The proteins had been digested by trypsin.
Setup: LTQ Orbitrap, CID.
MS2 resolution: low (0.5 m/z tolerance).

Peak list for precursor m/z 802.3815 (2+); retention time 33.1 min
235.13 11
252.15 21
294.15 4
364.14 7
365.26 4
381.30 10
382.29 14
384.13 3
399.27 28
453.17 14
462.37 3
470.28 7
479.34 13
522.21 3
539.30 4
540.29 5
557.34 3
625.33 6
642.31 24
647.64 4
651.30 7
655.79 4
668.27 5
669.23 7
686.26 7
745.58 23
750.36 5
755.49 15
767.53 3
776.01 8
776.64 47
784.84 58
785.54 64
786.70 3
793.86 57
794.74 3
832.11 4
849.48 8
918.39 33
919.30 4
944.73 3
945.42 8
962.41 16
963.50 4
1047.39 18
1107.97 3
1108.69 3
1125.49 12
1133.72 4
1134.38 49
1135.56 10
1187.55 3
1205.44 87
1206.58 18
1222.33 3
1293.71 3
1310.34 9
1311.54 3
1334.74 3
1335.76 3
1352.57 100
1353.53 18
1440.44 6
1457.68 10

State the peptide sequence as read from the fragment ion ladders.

The precursor at m/z 802.3815, charge 2+, has a neutral mass of 1602.748 Da.

Start at 19.018 (water plus a proton) and follow the y series from the C-terminus:
y2 294.15: +275.13 = a gap, perhaps C(+57.02) + D, or F + K/Q, or K/Q + M(+15.99)
y4 479.34: +185.19 = a gap, perhaps A + N, or G + K/Q
y5 642.31: +162.97 = Y
y6 755.49: +113.18 = L/I
y7 918.39: +162.90 = Y
y8 1047.39: +129.00 = E
y9 1134.38: +86.99 = S
y10 1205.44: +71.06 = A
y11 1352.57: +147.13 = F
Remainder from the last y ion to MH+: 251.19 = a gap, perhaps H + N

The b ions, taken from the N-terminus, build up from a proton (1.007):
b2 252.15: +251.14 = a gap, perhaps H + N
b3 399.27: +147.12 = F
b4 470.28: +71.01 = A
b5 557.34: +87.06 = S
b6 686.26: +128.92 = E
b7 849.48: +163.22 = Y
b8 962.41: +112.93 = L/I
b9 1125.49: +163.08 = Y
b11 1310.34: +184.85 = a gap, perhaps A + N, or G + K/Q
b12 1457.68: +147.34 = F
The whole peptide (MH+ - H2O) lies 128.07 above the last b ion, matching K/Q

Reading, N- to C-terminus: {251.14}FASEYLY{184.85}F(K/Q) (unresolved stretches are given as masses). L = Leu or Ile.

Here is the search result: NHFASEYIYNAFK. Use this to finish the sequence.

The gap of 251.14 is NH, calculated 251.102.
The gap of 184.85 is NA, calculated 185.080.
Peptide mass: 1602.747 Da (calculated).

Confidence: very high
Interpreted peaks:
235.13  b2-NH3
252.15  b2
294.15  y2
381.30  b3-H2O
382.29  b3-NH3
399.27  b3
453.17  b4-NH3
470.28  b4
479.34  y4
539.30  b5-H2O
540.29  b5-NH3
557.34  b5
625.33  y5-NH3
642.31  y5
668.27  b6-H2O
669.23  b6-NH3
686.26  b6
745.58  y12^2+
755.49  y6
849.48  b7
918.39  y7
919.30  y7 isotope
945.42  b8-NH3
962.41  b8
963.50  b8 isotope
1047.39  y8
1125.49  b9
1134.38  y9
1135.56  y9 isotope
1187.55  y10-H2O
1205.44  y10
1206.58  y10 isotope
1293.71  b11-NH3
1310.34  b11
1311.54  b11 isotope
1334.74  y11-H2O
1352.57  y11
1353.53  y11 isotope
1457.68  b12